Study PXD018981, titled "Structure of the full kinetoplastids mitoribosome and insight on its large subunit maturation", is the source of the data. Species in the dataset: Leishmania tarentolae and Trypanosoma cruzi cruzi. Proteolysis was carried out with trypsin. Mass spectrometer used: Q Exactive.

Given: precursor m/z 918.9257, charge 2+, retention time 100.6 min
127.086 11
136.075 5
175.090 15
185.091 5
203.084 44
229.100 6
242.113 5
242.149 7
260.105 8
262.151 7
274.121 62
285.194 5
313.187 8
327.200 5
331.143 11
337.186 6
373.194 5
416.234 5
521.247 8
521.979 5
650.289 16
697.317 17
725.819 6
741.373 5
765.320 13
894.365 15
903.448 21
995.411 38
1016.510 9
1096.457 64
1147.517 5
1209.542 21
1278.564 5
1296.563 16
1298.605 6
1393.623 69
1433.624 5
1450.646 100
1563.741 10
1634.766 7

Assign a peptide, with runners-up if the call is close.
AMALGPSLTTEDEMQSR (almost certain)

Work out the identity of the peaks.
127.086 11 n/a
136.075 5 n/a
175.090 15 a2+
185.091 5 int(PS)
203.084 44 b2+
229.100 6 n/a
242.113 5 int(GPS)
242.149 7 int(ALG)
260.105 8 int(MQ)
262.151 7 y2+
274.121 62 b3+
285.194 5 n/a
313.187 8 n/a
327.200 5 n/a
331.143 11 n/a
337.186 6 n/a
373.194 5 n/a
416.234 5 n/a
521.247 8 y4+
521.979 5 n/a
650.289 16 y5+
697.317 17 y12++
725.819 6 y13++
741.373 5 n/a
765.320 13 y6+
894.365 15 y7+
903.448 21 n/a
995.411 38 y8+
1016.510 9 n/a
1096.457 64 y9+
1147.517 5 n/a
1209.542 21 y10+
1278.564 5 y11-H2O+
1296.563 16 y11+
1298.605 6 b13-H2O+
1393.623 69 y12+
1433.624 5 y13-NH3+
1450.646 100 y13+
1563.741 10 y14+
1634.766 7 y15+

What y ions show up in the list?
y2, y4, y5, y6, y7, y8, y9, y10, y11, y12, y13, y14 and y15.

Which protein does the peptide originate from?
Mitochondrial RNA binding protein 1 (C4B63_28g112, A0A2V2VBZ1, Trypanosoma cruzi), residues 365 to 381 (not unique: other genes encoding it, 3).